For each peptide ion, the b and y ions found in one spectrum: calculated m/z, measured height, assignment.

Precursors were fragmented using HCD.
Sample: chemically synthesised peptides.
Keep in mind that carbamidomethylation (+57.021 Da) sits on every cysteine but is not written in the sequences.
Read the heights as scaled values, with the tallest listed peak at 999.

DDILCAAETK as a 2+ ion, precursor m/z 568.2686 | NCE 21
147.113   112 y1
231.061   175 b2
248.160   77 y2
344.145   747 b3
377.203   115 y3
396.700   99 y7++
448.240   85 y4
453.242   298 y8++
457.229   203 b4
519.277   254 y5
679.308   999 y6
688.297   76 b6
792.392   869 y7
905.476   127 y8

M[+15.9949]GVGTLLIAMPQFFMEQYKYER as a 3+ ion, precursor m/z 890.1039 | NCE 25
175.119   80 y1
205.064   454 b2
304.133   999 b3
361.154   189 b4
462.202   99 b5
467.225   59 y3
575.286   204 b6
647.300   71 y9++
688.370   246 b7
801.454   125 b8
833.390   971 y12++
886.442   93 y6
898.910   546 y13++
934.429   906 y14++
990.971   840 y15++
1003.531   89 b10
1015.484   91 y7
1047.513   949 y16++
1104.055   506 y17++
1146.525   93 y8
1154.579   214 y18++
1183.075   912 b20++
1183.090   912 y19++
1232.624   70 y20++
1261.135   84 y21++
1293.593   95 y9
1440.662   66 y10
1665.773   266 y12

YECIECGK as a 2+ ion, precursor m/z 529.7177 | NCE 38
147.113   494 y1
204.134   294 y2
247.107   57 y4++
293.113   305 b2
364.165   999 y3
453.144   96 b3
493.208   664 y4
606.292   419 y5
766.322   625 y6
895.365   219 y7

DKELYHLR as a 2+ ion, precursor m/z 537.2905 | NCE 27
175.119   130 y1
244.129   230 b2
288.203   102 y2
351.208   17 y5++
373.172   246 b3
415.730   85 y6++
425.262   279 y3
479.777   589 y7++
486.256   140 b4
588.325   498 y4
649.319   58 b5
701.409   635 y5
786.378   61 b6
830.452   999 y6
899.462   81 b7

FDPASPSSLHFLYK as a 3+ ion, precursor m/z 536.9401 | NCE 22
147.113   7 y1
263.103   269 b2
310.176   9 y2
354.197   5 y5++
360.155   3 b3
423.260   5 y3
431.193   4 b4
497.771   2 y8++
518.225   5 b5
546.298   60 y9++
570.329   11 y4
589.814   118 y10++
625.332   48 y11++
673.859   999 y12++
707.388   11 y5
731.372   56 y13++
820.472   2 y6
907.504   4 y7
994.536   4 y8
1091.588   34 y9
1178.620   15 y10
1249.658   4 y11

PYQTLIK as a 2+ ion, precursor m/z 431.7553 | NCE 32
147.113   699 y1
260.197   331 y2
261.123   265 b2
373.281   170 y3
389.182   475 b3
474.329   341 y4
490.230   381 b4
602.387   408 y5
765.451   999 y6

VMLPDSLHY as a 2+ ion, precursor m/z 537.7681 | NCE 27
182.081   91 y1
231.116   677 b2
319.140   131 y2
344.200   93 b3
366.172   181 y6++
422.714   207 y7++
432.224   15 y3
447.231   3 b8++
519.256   49 y4
634.283   48 y5
731.336   999 y6
844.420   416 y7
893.455   19 b8
975.460   76 y8

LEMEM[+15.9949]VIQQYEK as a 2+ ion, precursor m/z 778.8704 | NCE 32
147.113   203 y1
243.134   999 b2
276.155   159 y2
374.174   122 b3
439.219   289 y3
503.217   77 b4
527.766   51 y8++
567.277   257 y4
592.287   36 y9++
650.252   64 b5
657.807   40 y10++
695.336   427 y5
749.321   90 b6
808.420   563 y6
862.405   21 b7
907.488   373 y7
1054.524   251 y8
1118.522   11 b9
1183.566   183 y9
1314.607   163 y10
1443.649   22 y11

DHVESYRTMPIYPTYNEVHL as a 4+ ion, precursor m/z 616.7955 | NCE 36
132.102   538 y1
253.093   835 b2
269.161   642 y2
352.162   307 b3
368.229   134 y3
444.204   31 b7++
481.204   74 b4
486.743   330 y8++
494.728   328 b8++
560.248   999 b9++
608.774   577 b10++
611.315   158 y5
665.316   516 b11++
746.848   86 b12++
774.378   169 y6
875.426   136 y7
972.479   149 y8
1119.489   142 b9
1329.626   48 b11

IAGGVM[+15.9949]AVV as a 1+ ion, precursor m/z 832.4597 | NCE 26
185.128   5 b2
217.155   12 y2
299.171   35 b4
398.240   129 b5
435.227   234 y4
534.296   35 y5
545.275   264 b6
591.317   6 y6
616.312   708 b7
648.339   101 y7
715.381   999 b8
719.376   45 y8

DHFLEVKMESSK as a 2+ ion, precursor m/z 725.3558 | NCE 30
147.113   96 y1
234.145   68 y2
253.093   999 b2
321.177   131 y3
400.162   541 b3
450.219   65 y4
513.246   125 b4
581.260   115 y5
599.313   78 y10++
642.288   190 b5
652.303   28 b11++
667.842   404 y11++
709.355   160 y6
741.357   125 b6
808.423   214 y7
937.466   246 y8
1050.550   469 y9
1129.535   61 b9
1197.618   476 y10